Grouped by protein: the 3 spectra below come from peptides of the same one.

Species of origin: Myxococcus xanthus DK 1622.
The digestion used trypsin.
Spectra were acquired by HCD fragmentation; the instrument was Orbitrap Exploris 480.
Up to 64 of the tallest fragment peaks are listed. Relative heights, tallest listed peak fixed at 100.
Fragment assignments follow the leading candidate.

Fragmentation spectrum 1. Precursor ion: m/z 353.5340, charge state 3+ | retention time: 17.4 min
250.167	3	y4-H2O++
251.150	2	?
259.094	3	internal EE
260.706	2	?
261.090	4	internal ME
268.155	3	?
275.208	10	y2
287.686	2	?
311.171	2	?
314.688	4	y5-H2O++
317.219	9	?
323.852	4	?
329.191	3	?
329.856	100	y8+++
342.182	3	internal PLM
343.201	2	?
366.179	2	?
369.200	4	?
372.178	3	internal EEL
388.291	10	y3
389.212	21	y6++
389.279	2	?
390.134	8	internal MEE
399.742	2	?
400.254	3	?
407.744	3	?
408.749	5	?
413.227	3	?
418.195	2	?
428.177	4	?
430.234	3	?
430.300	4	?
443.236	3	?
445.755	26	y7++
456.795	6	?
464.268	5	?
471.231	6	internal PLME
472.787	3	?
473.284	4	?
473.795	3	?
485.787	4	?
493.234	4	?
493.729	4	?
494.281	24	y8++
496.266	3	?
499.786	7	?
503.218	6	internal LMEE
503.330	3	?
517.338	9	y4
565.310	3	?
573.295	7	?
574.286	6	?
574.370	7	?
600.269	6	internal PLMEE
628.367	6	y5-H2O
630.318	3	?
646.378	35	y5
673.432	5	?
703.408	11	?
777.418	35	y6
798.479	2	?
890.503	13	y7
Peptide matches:
1. APLMEELKK | 99%

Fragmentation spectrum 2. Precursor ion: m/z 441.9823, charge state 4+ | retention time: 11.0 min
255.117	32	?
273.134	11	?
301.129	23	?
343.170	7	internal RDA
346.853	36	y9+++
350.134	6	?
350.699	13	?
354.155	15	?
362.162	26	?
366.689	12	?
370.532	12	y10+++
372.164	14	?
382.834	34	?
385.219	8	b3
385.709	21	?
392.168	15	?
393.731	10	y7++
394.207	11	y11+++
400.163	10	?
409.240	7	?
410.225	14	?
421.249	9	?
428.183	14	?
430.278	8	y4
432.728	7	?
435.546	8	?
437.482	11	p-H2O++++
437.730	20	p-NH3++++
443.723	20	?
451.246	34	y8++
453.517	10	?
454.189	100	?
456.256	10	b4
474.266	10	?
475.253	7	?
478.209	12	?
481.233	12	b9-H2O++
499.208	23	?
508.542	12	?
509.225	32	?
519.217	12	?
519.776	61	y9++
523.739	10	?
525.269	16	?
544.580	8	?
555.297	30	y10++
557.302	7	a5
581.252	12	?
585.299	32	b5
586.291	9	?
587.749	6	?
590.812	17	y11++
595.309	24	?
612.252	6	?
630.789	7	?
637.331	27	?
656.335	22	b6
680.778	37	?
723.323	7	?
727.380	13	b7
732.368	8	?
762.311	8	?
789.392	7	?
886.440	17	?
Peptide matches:
1. LRDAEAAHDRAEALAR | 99%

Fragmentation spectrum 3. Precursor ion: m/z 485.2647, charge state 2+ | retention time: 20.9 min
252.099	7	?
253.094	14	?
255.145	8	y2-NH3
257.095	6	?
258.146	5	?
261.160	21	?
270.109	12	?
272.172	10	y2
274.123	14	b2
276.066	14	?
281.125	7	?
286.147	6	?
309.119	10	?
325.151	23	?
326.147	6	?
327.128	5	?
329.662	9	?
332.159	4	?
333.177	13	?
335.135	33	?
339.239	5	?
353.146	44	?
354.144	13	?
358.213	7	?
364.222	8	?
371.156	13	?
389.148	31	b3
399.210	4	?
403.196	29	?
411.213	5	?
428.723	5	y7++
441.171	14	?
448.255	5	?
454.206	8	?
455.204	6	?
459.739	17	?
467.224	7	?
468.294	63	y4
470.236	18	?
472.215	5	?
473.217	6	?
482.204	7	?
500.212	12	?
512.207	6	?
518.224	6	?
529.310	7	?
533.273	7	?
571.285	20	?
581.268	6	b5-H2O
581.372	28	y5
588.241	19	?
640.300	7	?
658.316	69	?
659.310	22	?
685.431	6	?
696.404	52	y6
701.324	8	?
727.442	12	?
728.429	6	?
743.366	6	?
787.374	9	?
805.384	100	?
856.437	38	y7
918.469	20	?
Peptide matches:
1. IC(+57.02)DLPVPR | 99%
Likely interfering peptide: EGTTFIFSTHDAK [z=3] - y3 333.177, y4 470.236, y5 571.285, y6 658.316, y7 805.384, y8 918.469

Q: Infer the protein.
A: Signal recognition particle receptor FtsY (ftsY, Q1D0F1).

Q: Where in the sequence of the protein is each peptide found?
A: LRDAEAAHDRAEALAR (52-67), ICDLPVPR (247-254), APLMEELKK (360-368).

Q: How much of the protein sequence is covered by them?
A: Covered residues: 33/463 (7%).